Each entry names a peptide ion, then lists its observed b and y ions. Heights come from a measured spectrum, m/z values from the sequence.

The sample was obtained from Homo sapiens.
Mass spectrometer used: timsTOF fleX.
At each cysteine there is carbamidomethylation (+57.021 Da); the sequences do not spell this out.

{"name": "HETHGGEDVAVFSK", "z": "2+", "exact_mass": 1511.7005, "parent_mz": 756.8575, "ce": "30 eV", "mass": [505.215, 562.237, 962.396, 1008.500, 1145.559, 1246.606], "h": [100, 91, 29, 29, 68, 71], "assignment": ["b4", "b5", "b9", "y10", "y11", "y12"]}

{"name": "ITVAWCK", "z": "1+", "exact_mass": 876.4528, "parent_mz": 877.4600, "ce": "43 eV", "mass": [493.223, 564.260, 571.324, 663.328, 731.354], "h": [100, 31, 55, 22, 80], "assignment": ["y3", "y4", "b5", "y5", "b6"]}

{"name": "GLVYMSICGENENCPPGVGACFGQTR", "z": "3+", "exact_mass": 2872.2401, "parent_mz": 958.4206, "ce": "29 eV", "mass": [608.315, 623.804, 703.819, 760.840, 768.346, 839.383, 896.404, 924.432, 981.453, 1055.430, 1110.496, 1149.547, 1221.009, 1246.600], "h": [68, 99, 63, 85, 89, 28, 23, 29, 11, 100, 71, 34, 78, 51], "assignment": ["y5", "y12++", "y13++", "y14++", "y6", "y7", "y8", "b8", "b9", "y19++", "b10", "y11", "y22++", "y12"]}

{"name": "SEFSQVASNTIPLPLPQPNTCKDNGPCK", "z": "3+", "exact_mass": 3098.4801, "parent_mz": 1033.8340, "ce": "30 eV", "mass": [451.182, 678.309, 749.346, 758.338, 863.406, 950.421, 968.474, 1164.553, 1176.078, 1211.596, 1584.827], "h": [43, 28, 8, 72, 100, 39, 61, 48, 64, 76, 8], "assignment": ["b4", "b6", "b7", "y13++", "y15++", "b9", "y17++", "b11", "y21++", "y22++", "b15"]}

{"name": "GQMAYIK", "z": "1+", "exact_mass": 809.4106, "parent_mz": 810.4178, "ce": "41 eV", "mass": [260.197, 388.165, 423.260, 494.297, 551.228, 625.338, 664.312], "h": [100, 44, 46, 27, 52, 15, 54], "assignment": ["y2", "b4", "y3", "y4", "b5", "y5", "b6"]}

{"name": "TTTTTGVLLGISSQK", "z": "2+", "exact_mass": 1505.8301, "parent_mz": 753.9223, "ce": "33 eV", "mass": [362.203, 449.235, 506.246, 562.320, 563.267, 619.341, 662.336, 732.425, 775.420, 845.509, 888.504, 944.578, 945.525, 1001.599, 1058.609, 1102.647, 1145.641, 1203.694, 1304.742], "h": [42, 68, 65, 45, 62, 71, 100, 8, 58, 67, 32, 46, 20, 51, 49, 54, 39, 8, 58], "assignment": ["y3", "y4", "b5", "y5", "b6", "y6", "b7", "y7", "b8", "y8", "b9", "y9", "b10", "y10", "b11", "y11", "b12", "y12", "y13"]}

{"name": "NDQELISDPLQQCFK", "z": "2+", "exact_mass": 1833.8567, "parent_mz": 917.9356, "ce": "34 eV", "mass": [454.212, 487.178, 582.270, 600.262, 710.329, 713.346, 800.378, 915.405, 920.466, 1035.493, 1122.525, 1125.542, 1235.609, 1253.601, 1348.693], "h": [100, 82, 77, 80, 66, 93, 85, 64, 99, 50, 100, 68, 45, 72, 34], "assignment": ["y3", "b4", "y4", "b5", "y5", "b6", "b7", "b8", "y7", "y8", "y9", "b10", "y10", "b11", "y11"]}

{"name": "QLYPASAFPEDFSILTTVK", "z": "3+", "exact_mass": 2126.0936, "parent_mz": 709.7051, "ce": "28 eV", "mass": [448.277, 454.776, 625.337, 660.335, 731.372, 761.477, 878.441, 908.545, 1023.572, 1219.563, 1249.667], "h": [74, 81, 100, 86, 38, 61, 85, 37, 42, 56, 41], "assignment": ["y4", "y8++", "y11++", "b6", "b7", "y7", "b8", "y8", "y9", "b11", "y11"]}

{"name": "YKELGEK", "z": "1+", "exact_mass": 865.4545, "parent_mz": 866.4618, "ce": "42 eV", "mass": [446.261, 534.292, 575.304, 591.314, 703.398, 720.356], "h": [66, 90, 53, 100, 79, 61], "assignment": ["y4", "b4", "y5", "b5", "y6", "b6"]}

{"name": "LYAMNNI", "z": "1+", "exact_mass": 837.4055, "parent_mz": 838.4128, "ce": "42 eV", "mass": [277.155, 348.192, 360.188, 479.232, 491.228, 562.265, 593.275, 707.318, 725.329], "h": [47, 72, 52, 34, 58, 100, 67, 37, 36], "assignment": ["b2", "b3", "y3", "b4", "y4", "y5", "b5", "b6", "y6"]}

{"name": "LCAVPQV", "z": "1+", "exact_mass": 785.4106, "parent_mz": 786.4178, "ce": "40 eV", "mass": [246.145, 274.122, 343.198, 345.159, 442.266, 444.228, 513.303], "h": [62, 28, 100, 28, 28, 21, 24], "assignment": ["y2", "b2", "y3", "b3", "y4", "b4", "y5"]}

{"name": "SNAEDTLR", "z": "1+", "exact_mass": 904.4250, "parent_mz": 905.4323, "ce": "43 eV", "mass": [202.082, 288.203, 389.251, 504.278, 731.321], "h": [100, 50, 77, 55, 50], "assignment": ["b2", "y2", "y3", "y4", "b7"]}

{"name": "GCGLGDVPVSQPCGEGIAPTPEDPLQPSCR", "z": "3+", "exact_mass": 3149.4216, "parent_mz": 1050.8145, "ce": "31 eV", "mass": [519.234, 659.282, 698.830, 734.348, 790.891, 1040.975, 1070.494, 1148.520, 1246.581], "h": [71, 56, 100, 77, 96, 88, 61, 66, 89], "assignment": ["y4", "b7", "y12++", "y13++", "y14++", "y19++", "b11", "y21++", "y23++"]}